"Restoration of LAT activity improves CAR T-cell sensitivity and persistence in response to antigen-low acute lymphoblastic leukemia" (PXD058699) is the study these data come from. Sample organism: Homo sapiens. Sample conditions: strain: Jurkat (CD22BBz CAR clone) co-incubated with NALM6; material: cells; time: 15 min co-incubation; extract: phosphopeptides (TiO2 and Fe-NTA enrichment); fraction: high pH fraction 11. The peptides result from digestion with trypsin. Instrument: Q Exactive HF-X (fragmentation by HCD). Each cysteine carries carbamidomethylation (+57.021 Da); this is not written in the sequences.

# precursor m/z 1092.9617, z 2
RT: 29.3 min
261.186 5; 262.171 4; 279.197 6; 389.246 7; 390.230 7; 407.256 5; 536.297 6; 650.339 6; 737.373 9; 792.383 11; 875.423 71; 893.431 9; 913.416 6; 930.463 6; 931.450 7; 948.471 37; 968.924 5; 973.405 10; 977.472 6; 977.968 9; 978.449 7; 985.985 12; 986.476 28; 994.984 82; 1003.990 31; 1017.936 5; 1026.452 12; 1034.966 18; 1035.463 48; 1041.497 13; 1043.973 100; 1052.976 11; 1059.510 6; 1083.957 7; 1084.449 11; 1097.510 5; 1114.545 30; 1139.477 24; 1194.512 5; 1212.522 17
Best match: WGSQGNR[Label:13C(6)]T[Phospho]PS[Phospho]PNSNEQQK[Label:2H(4)] - 0.90
Modifications: a heavy SILAC label on R7, phosphorylation on T8, phosphorylation on S10 and a SILAC label on K18 | Elemental formula: C76[13C]6H125[2H]4N29O37P2 | Bonds covered: 8 of 17 | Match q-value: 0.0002 | Order not shown by the fragments: W1-R7, P9-S10, P11-N12, Q17-K18
Fragment ions: y2-18 at 261.186; y2-17 at 262.171; y2 at 279.197; y3-18 at 389.246; y3-17 at 390.230; y3 at 407.256; y4 at 536.297; y5 at 650.339; y6 at 737.373; b7 at 792.383; b8-98 at 875.423; y8-18 at 930.463; y8-17 at 931.450; y8 at 948.471; b8 at 973.405; parent-98^2+ at 1043.973; parent-18^2+ at 1083.957; parent-17^2+ at 1084.449; y10-98 at 1114.545; b10-98 at 1139.477; y10-18 at 1194.512; y10 at 1212.522